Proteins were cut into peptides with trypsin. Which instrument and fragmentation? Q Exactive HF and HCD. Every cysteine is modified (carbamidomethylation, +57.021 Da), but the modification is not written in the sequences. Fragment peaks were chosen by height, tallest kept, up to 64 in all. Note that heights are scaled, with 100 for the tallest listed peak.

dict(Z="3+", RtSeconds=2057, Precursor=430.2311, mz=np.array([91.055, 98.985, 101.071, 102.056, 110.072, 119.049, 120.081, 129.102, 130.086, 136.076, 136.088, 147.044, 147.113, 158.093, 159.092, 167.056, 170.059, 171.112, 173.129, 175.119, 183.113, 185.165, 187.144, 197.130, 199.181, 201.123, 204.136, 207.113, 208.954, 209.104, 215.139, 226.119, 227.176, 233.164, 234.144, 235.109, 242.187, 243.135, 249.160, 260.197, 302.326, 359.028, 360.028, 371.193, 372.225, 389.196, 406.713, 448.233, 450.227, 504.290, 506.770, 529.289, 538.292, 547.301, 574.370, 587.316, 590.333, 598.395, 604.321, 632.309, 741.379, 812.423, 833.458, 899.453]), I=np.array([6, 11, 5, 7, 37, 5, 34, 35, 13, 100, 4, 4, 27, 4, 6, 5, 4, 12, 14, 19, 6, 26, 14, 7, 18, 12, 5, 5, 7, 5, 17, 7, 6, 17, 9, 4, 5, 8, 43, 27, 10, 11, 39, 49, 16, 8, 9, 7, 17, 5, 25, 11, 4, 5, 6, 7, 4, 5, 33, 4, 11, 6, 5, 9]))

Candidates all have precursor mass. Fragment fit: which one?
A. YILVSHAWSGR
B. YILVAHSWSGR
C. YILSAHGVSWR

Candidate C. b and y ions with a match: 4 for A, 4 for B and 11 for C.

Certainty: 99%
Assignments: y1 +R at 175.119; y3 +SW at 448.233; y4 +V at 547.301; y5 +G at 604.321; y6 +H at 741.379; y6(2+) at 371.193; y7 +A at 812.423; y7(2+) at 406.713; y8 +S at 899.453; y8(2+) at 450.227; y9(2+) +L at 506.770; y1-NH3 at 158.093; y4-H2O at 529.289; b3-H2O at 372.225; a2 at 249.160; int LS-CO at 173.129; int LS-H2O at 183.113; int IL-CO at 199.181; int LS at 201.123; int AH at 209.104; int IL at 227.176; Imm-H at 110.072; Imm-Y at 136.076; Imm-W at 159.092